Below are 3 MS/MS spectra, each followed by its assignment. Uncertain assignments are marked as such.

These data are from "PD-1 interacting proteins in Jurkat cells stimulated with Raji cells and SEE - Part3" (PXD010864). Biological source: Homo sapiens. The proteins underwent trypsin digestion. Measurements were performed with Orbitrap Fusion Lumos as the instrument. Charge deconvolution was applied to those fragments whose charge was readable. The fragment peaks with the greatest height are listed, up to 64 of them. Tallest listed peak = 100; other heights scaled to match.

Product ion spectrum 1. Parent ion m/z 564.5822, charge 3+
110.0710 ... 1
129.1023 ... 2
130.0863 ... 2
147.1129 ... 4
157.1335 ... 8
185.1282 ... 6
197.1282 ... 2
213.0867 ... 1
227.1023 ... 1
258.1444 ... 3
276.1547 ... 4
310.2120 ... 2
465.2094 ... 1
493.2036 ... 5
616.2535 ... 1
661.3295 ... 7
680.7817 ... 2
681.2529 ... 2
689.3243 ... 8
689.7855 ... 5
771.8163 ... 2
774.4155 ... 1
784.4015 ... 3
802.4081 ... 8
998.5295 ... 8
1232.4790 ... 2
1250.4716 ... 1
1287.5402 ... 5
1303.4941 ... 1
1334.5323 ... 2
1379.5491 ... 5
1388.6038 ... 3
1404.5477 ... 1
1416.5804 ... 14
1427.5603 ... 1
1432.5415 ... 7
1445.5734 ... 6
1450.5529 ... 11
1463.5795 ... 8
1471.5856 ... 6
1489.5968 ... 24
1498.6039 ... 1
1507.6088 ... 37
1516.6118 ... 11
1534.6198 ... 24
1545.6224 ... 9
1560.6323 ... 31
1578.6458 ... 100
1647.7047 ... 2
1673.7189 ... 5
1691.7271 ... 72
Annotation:
y1: 147.1129
y2: 276.1547
b11: 1303.4941
b12: 1416.5804
b13: 1545.6224
y1-H2O: 129.1023
y1-NH3: 130.0863
y2-H2O: 258.1444
prec: 1691.7271
immonium H: 110.0710
Hits:
1. GDQC(cam)KFDHDAELEK (20%)
2. GDQC(cam)KFDHDAEIEK (20%)
3. another sequence or form (60%)

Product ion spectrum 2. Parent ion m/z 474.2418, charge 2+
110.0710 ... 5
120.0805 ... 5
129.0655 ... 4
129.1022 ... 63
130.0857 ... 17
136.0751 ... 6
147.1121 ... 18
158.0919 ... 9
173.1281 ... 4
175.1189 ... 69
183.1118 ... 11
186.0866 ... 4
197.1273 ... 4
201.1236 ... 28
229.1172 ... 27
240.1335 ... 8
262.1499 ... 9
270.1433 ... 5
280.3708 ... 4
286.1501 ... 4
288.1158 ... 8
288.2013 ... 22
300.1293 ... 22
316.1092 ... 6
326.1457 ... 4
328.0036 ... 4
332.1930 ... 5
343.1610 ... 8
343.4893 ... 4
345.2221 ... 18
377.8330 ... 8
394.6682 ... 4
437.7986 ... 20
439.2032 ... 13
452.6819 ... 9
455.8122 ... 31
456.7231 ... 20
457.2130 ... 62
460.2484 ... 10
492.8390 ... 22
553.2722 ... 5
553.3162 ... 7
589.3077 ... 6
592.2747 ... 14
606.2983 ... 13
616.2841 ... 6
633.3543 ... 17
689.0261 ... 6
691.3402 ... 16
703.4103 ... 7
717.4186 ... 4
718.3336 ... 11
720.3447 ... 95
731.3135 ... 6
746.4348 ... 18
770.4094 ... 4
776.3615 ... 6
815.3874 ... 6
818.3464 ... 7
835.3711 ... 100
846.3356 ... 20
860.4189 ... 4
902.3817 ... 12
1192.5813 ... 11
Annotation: no ion series assigned
Hits: no reliable match

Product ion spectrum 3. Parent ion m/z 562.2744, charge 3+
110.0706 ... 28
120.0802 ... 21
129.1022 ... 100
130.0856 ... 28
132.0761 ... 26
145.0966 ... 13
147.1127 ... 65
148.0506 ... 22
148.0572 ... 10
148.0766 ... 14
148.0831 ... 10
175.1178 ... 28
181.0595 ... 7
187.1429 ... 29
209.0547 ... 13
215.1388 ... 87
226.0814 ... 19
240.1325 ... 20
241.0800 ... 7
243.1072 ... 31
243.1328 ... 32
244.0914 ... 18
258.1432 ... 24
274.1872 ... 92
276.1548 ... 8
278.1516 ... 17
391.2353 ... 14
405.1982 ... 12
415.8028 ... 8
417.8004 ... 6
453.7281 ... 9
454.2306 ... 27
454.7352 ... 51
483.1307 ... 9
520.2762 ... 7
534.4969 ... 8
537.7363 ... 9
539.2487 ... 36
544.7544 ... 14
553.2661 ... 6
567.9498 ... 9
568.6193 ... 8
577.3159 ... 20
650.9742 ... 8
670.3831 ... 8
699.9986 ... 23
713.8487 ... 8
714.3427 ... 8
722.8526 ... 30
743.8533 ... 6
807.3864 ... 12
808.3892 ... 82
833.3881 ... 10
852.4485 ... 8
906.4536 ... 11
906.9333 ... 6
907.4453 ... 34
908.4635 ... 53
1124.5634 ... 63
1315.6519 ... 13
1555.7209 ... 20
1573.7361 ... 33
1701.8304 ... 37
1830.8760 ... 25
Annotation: no ion series assigned
Hits: not identified